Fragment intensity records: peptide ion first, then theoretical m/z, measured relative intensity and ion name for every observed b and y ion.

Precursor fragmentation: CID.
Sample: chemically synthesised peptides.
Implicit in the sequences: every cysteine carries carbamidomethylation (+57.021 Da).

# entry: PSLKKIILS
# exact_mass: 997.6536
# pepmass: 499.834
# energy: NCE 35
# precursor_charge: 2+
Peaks
185.092=40 b2; 219.134=60 y2; 298.176=20 b3; 334.229=50 b6++; 390.771=200 b7++; 407.792=20 y7++; 426.271=20 b4; 447.313=999 b8++; 451.308=100 y8++; 554.366=10 b5
573.397=40 y5; 667.450=60 b6; 701.492=40 y6; 780.534=130 b7; 814.576=40 y7; 893.618=20 b8; 901.608=20 y8

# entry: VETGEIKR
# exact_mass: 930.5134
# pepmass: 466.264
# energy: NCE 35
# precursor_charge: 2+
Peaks
175.119=50 y1; 229.118=250 b2; 301.685=10 y5++; 303.214=40 y2; 330.166=50 b3; 352.208=999 y6++; 387.187=10 b4; 416.298=300 y3; 516.230=30 b5; 545.341=50 y4
602.362=210 y5; 629.314=30 b6; 703.410=799 y6; 832.452=40 y7

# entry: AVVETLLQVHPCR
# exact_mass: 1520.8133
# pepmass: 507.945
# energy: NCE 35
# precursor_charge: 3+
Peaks
171.113=70 b2; 270.181=40 b3; 335.150=10 y2; 398.698=30 y6++; 399.224=70 b4; 432.202=20 y3; 455.240=140 y7++; 500.271=20 b5; 562.306=200 y9++; 613.356=30 b6
626.827=350 y10++; 668.330=20 y5; 676.361=999 y11++; 726.440=20 b7